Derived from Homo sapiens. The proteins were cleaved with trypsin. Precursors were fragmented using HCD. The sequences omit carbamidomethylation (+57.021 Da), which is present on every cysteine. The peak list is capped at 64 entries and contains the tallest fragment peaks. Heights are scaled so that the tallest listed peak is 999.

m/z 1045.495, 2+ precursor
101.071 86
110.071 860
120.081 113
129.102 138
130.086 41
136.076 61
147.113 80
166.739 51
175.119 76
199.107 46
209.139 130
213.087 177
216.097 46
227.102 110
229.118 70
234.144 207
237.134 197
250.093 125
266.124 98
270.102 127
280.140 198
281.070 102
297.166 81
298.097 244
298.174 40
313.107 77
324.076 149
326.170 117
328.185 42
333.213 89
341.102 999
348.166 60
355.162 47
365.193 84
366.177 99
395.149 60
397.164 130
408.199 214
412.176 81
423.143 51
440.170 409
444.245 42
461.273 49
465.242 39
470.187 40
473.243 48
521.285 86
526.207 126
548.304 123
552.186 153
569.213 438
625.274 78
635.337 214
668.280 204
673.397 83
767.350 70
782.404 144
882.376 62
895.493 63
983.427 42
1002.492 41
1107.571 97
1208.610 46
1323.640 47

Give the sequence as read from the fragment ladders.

Converting the precursor at m/z 1045.495 (2+) to neutral mass gives 2088.975 Da.

The y-ion series, read from the C-terminus, with a start of 19.018 (water plus a proton):
y1 147.113: +128.095 = K
y2 234.144: +87.031 = S
y3 333.213: +99.069 = V
y4 461.273: +128.060 = Q
y5 548.304: +87.031 = S
y6 635.337: +87.033 = S
y7 782.404: +147.067 = F
y8 895.493: +113.089 = L/I
y10 1107.571: +212.078 = possibly D + P (order not shown)
y11 1208.610: +101.039 = T
y12 1323.640: +115.030 = D
Remaining mass between the last y ion and MH+: 766.34 = an unassigned stretch

b-ion series, N-terminus onward, starting at 1.007 (a proton):
b? 341.102: +340.095 = an unassigned stretch
b? 440.170: +99.068 = V
b? 569.213: +129.043 = E
b? 668.280: +99.067 = V
b? 767.350: +99.070 = V
b? 882.376: +115.026 = D
b? 983.427: +101.051 = T

Together the steps give [gap 340.095]VEVVDT[gap 212.078]LFSSQVSK, with each open stretch written as its mass. Mass does not tell L from I, so L stands for either.

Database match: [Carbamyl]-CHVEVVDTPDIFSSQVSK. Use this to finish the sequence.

Gap 340.095 -> [Carbamyl]-C[Carbamidomethyl]H (340.095)
Gap 212.078 -> PD (212.080)
Calculated mass 2088.979 Da; observed 2088.975 Da.

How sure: 0.99
Marked peaks: 101.071 imm. Q, 110.071 imm. H, 120.081 imm. F, 129.102 y1-H2O, 130.086 y1-NH3, 147.113 y1, 199.107 int. TP, 209.139 int. HV-CO, 213.087 int. PD, 216.097 int. SQ, 229.118 int. VE, 234.144 y2, 237.134 int. HV, 313.107 a2, 326.170 int. PDI, 328.185 int. VEV, 333.213 y3, 341.102 b2, 348.166 int. HVE-H2O, 366.177 int. HVE, 412.176 a3, 440.170 b3, 444.245 y4-NH3, 461.273 y4, 465.242 int. HVEV, 473.243 int. PDIF, 548.304 y5, 569.213 b4, 635.337 y6, 668.280 b5, 767.350 b6, 782.404 y7, 882.376 b7, 895.493 y8, 983.427 b8, 1107.571 y10, 1208.610 y11, 1323.640 y12